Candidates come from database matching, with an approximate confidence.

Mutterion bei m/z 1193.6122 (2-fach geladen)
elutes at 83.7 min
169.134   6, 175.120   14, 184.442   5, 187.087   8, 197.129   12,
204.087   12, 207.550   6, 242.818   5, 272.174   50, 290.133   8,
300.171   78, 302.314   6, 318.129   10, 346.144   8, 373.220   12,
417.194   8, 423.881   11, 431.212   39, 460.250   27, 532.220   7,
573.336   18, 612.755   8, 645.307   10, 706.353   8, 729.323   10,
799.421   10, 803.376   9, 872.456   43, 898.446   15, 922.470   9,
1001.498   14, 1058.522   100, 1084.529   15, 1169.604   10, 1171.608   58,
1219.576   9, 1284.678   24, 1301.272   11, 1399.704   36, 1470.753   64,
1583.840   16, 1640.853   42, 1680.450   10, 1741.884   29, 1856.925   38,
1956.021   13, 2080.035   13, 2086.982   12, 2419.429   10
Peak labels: 175.120 -> y1 | 272.174 -> y2 | 290.133 -> WM-28 internal | 300.171 -> b2 | 318.129 -> WM internal | 346.144 -> MVD internal | 373.220 -> y3 | 417.194 -> WMV internal | 431.212 -> b3 | 460.250 -> y4 | 532.220 -> WMVD internal | 573.336 -> y5 | 645.307 -> b5 | 803.376 -> b7 | 872.456 -> y8 | 898.446 -> b8-18 | 1001.498 -> y9 | 1058.522 -> y10 | 1084.529 -> b10-18 | 1171.608 -> y11 | 1284.678 -> y12 | 1399.704 -> y13 | 1470.753 -> y14 | 1583.840 -> y15 | 1640.853 -> y16 | 1741.884 -> y17 | 1856.925 -> y18 | 1956.021 -> y19
Possible sequences:
1. LWMVDTGLADILGEGNQISTPR (high)
PTMs: none
Elemental formula: C104H168N28O34S
Theoretical neutral mass: 2385.1998 Da
Share of listed intensity explained: 81%
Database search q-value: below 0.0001
Measured neutral mass: 2385.210 Da
Order taken from the database: L1-W2, G15-Q17

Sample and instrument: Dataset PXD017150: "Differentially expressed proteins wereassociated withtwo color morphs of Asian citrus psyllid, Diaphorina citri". Organism: Diaphorina citri. The peptides result from digestion with trypsin. MS instrument: Q Exactive.